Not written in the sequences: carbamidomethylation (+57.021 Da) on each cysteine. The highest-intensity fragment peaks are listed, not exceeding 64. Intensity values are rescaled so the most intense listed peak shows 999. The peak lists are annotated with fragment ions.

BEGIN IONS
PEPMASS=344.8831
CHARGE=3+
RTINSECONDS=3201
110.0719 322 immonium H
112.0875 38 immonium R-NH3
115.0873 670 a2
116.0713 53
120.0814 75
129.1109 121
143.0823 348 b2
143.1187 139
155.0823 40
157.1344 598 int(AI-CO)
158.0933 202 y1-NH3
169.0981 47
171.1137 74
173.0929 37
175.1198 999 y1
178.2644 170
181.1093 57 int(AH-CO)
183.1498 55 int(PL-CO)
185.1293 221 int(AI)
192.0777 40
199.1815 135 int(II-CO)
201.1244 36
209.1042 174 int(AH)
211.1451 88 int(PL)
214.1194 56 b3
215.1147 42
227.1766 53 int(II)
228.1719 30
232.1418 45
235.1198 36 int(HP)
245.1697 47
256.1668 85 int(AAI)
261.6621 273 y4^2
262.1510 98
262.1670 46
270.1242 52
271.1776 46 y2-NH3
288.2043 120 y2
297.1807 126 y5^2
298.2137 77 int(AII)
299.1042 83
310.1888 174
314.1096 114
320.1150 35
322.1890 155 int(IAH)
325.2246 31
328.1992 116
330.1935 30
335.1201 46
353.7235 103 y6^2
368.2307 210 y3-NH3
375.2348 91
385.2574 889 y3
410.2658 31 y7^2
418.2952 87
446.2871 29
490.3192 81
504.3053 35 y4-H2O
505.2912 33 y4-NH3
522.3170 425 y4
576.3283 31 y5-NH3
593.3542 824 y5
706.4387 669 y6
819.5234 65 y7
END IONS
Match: AAAIIAHPLR (confidence 99%)
Elemental formula: C47H81N15O11
Share of listed intensity explained: 80%
Cleavages seen: 8 of 9
Protein match: Hypothetical conserved protein (RHE_CH03338, Q2K4Y5)
Position in protein: 323-332
Taxon: Rhizobium etli
Observed mass: 1031.627 Da
Stretches of unproven order: none

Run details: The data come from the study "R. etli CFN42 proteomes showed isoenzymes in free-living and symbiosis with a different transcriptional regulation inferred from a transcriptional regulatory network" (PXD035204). Species of origin: Rhizobium etli CFN 42. The enzyme used for digestion was trypsin. Run on LTQ, fragmented with HCD.